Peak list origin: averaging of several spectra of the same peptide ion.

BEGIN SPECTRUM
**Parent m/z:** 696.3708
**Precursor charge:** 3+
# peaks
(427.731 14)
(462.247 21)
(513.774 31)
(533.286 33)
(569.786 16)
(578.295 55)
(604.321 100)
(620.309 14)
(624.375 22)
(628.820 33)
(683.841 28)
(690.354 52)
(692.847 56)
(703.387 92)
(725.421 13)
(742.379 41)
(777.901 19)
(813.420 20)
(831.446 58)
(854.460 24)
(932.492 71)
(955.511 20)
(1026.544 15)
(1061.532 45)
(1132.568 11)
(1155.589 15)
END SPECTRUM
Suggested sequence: KRPLETETAETQVAASVEK, probability 0.99
Formula: C88H151N25O33
Calculated monoisotopic mass: 2086.0906 Da
Explained intensity: 100%
Cleavages seen: 11 of 18
What each peak is:
- 427.731: b_7++
- 462.247: y_4
- 513.774: b_9++
- 533.286: y_5
- 569.786: b_10-NH3++
- 578.295: b_10++
- 604.321: y_6
- 620.309: b_11-NH3++
- 624.375: b_5
- 628.820: b_11++
- 683.841: b_12-H2O++
- 690.354: parent-H2O+++
- 692.847: b_12++
- 703.387: y_7
- 725.421: b_6
- 742.379: b_13++
- 777.901: b_14++
- 813.420: b_15++
- 831.446: y_8
- 854.460: b_7
- 932.492: y_9
- 955.511: b_8
- 1026.544: b_9
- 1061.532: y_10
- 1132.568: y_11
- 1155.589: b_10

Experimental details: In terms of species, the sample is from Zea mays. Ions fragmented via CID.